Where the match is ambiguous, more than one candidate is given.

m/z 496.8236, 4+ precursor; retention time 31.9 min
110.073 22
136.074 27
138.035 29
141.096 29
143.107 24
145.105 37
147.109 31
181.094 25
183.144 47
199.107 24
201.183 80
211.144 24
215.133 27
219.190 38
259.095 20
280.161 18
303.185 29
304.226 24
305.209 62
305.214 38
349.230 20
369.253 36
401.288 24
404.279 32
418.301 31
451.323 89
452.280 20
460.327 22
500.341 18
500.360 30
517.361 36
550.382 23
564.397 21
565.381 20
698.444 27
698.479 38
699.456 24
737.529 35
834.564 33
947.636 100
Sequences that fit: {"(itraq8)-K(itraq8)PLPLEPTVLLR": "almost certain"}
Elemental formula: C79[13C]14H162N22[15N]2O22; Monoisotopic mass: 1983.2706 Da; Precursor error: -2.7 ppm; Matched intensity: 23%; Measured neutral mass: 1983.265 Da
Annotation:
110.073 22 unknown
136.074 27 unknown
138.035 29 unknown
141.096 29 unknown
143.107 24 unknown
145.105 37 unknown
147.109 31 unknown
181.094 25 unknown
183.144 47 unknown
199.107 24 unknown
201.183 80 unknown
211.144 24 unknown
215.133 27 unknown
219.190 38 unknown
259.095 20 unknown
280.161 18 unknown
303.185 29 unknown
304.226 24 unknown
305.209 62 cleaved tag
305.214 38 unknown
349.230 20 unknown
369.253 36 b1(2+)
401.288 24 y3
404.279 32 unknown
418.301 31 unknown
451.323 89 unknown
452.280 20 unknown
460.327 22 unknown
500.341 18 unknown
500.360 30 y4
517.361 36 unknown
550.382 23 unknown
564.397 21 unknown
565.381 20 unknown
698.444 27 y6
698.479 38 unknown
699.456 24 unknown
737.529 35 unknown
834.564 33 b2
947.636 100 b3

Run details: Source organism: Arachis hypogaea. Conditions of this sample: run type: fraction series; material: shell; extract: high-pH reversed-phase peptide fraction; itraq channels: mixed treatment conditions. For digestion, trypsin was used. Mass spectrometer: TripleTOF 5600.